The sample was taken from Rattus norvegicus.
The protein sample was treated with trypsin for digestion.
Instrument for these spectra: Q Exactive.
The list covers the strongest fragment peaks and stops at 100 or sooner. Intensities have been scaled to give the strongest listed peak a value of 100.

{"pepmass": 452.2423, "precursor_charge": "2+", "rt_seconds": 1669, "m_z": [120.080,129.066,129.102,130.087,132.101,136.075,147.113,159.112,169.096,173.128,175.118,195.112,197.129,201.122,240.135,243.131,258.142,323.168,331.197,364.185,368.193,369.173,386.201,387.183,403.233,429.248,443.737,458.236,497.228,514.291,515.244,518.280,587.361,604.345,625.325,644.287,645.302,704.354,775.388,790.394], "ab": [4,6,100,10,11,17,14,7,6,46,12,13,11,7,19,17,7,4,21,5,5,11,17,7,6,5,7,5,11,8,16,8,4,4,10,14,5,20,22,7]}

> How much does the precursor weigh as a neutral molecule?
Computed: 902.470 Da. Method: (m/z − 1.00728) × 2.

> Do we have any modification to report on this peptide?
Nope.

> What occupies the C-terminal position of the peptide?
Lysine, K.

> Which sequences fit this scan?
KEQEELK
Confidence in the match: good

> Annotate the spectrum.
  129.102 y1-H2O
  775.388 y6
  240.135 b2-H2O
  386.201 b3
  515.244 b4
  147.113 y1
  644.287 b5
  369.173 b3-NH3
  497.228 b4-H2O
  130.087 y1-NH3
  518.280 y4
  258.142 b2
  368.193 b3-H2O